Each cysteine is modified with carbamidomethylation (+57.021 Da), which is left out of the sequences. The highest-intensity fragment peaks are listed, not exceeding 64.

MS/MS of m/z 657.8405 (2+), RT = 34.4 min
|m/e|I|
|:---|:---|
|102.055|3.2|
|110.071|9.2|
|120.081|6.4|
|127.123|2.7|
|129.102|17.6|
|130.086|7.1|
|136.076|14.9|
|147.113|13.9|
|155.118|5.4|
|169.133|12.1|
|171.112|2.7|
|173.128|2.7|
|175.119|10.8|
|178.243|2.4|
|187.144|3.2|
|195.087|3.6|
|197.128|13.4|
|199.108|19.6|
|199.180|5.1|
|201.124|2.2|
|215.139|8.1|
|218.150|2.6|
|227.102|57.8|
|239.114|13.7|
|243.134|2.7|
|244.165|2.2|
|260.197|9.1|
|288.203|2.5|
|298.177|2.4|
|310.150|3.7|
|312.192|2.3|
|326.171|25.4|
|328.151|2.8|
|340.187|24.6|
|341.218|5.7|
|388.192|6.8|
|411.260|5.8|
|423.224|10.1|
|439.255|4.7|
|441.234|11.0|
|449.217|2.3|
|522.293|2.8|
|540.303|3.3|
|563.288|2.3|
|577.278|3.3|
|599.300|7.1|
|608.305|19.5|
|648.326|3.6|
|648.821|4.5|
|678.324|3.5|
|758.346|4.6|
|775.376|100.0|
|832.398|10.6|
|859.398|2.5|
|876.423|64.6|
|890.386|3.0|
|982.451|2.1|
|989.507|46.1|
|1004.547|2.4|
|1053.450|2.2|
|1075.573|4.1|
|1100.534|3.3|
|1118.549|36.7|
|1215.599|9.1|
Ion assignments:
ion	m/z
y1	175.119
y3	449.217
y4	577.278
y5	678.324
y6	775.376
y6 2+	388.192
y7	876.423
y8	989.507
y9	1118.549
y10	1215.599
y10 2+	608.305
b2	197.128
b3	326.171
b4	439.255
b5	540.303
y6-NH3	758.346
y7-NH3	859.398
y9-H2O	1100.534
y10-H2O 2+	599.300
b5-H2O	522.293
a2	169.133
a3	298.177
a4	411.260
internal TP-CO	171.112
internal IT-CO	187.144
internal TP	199.108
internal IT	215.139
internal PE	227.102
internal EI	243.134
internal ITP	312.192
internal PEI	340.187
internal PEIT	441.234
imm(E)	102.055
Assignment: VPEITPTQE(me)MR (fairly confident)
Monoisotopic mass: 1313.6649 Da; Intensity explained: 74%; Cleavages seen: 9 of 10; Neutral mass: 1313.666 Da

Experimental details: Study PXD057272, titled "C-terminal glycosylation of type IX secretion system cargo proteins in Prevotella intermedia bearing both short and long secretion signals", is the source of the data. Sample species: Prevotella intermedia ATCC 25611 = DSM 20706. Recorded for this sample: strain: ATCC 25611; medium: brain-heart infusion and tryptic soy broth with hemin, vitamin K and cysteine; time: 24 h growth. Proteins were digested with trypsin. Tandem mass spectra were obtained on Orbitrap Fusion Lumos.